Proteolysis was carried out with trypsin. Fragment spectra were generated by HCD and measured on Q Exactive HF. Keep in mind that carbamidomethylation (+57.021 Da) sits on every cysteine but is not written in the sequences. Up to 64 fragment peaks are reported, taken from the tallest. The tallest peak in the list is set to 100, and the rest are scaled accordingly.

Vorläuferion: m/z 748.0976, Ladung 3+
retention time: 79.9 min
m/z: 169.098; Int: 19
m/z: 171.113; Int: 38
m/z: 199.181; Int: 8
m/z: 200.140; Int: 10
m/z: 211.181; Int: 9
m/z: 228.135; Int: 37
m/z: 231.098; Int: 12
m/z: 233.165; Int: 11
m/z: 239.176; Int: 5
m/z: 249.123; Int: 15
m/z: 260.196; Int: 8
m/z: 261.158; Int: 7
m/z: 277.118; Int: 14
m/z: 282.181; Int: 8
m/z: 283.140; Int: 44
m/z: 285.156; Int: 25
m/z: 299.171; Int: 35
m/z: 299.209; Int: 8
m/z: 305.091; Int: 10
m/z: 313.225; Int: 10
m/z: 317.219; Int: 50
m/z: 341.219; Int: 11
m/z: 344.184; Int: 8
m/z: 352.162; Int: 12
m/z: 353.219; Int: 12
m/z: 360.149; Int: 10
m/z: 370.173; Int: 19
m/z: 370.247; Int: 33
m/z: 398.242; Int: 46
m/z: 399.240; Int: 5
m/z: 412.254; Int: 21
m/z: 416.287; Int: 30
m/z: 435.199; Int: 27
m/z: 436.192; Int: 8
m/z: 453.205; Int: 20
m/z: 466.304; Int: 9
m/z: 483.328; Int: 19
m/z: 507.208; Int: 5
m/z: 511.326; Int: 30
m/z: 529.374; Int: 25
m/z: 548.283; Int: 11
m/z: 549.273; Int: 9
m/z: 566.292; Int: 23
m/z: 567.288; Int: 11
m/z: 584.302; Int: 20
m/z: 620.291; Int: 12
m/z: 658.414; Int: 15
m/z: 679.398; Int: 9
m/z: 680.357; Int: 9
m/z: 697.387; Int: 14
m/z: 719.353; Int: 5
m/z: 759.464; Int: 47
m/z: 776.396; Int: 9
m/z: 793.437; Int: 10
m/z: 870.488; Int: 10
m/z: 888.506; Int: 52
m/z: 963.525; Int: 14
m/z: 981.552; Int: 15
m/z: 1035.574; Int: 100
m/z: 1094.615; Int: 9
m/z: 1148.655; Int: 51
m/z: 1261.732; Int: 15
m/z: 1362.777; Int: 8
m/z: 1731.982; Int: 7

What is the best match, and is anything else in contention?
  AVGGIIPANSTLIFETELVGIK | 99%

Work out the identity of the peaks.
1035.574 y9, 888.506 y8, 1148.655 y10, 317.219 y3, 759.464 y7, 398.242 b5, 283.140 int. PAN, 171.113 b2, 228.135 b3, 370.247 a5, 511.326 b6, 416.287 y4, 529.374 y5, 285.156 b4, 584.302 int. PANSTL, 483.328 a6, 370.173 int. PANS, 169.098 int. PA, 1261.732 y11, 249.123 int. FE-CO, 658.414 y6, 981.552 b11, 963.525 b11-H2O, 277.118 int. FE, 231.098 int. ET, 233.165 int. IF-CO, 341.219 int. GGII, 870.488 y8-H2O, 200.140 a3, 1094.615 b12, 260.196 y2, 299.209 y3-H2O, 282.181 int. IPA, 1362.777 y12, 344.184 int. TEL, 261.158 int. IF, 1731.982 y16, 507.208 int. FETE

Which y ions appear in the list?
y2, y3, y4, y5, y6, y7, y8, y9, y10, y11, y12 and y16.

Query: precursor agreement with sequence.
Error +4.0 ppm vs. calculated m/z 748.0946.

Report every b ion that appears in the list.
b2, b3, b4, b5, b6, b11 and b12.

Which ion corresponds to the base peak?
The peak at m/z 1035.574 belongs to y9, i.e. the last 9 residues (FETELVGIK), charge 1+.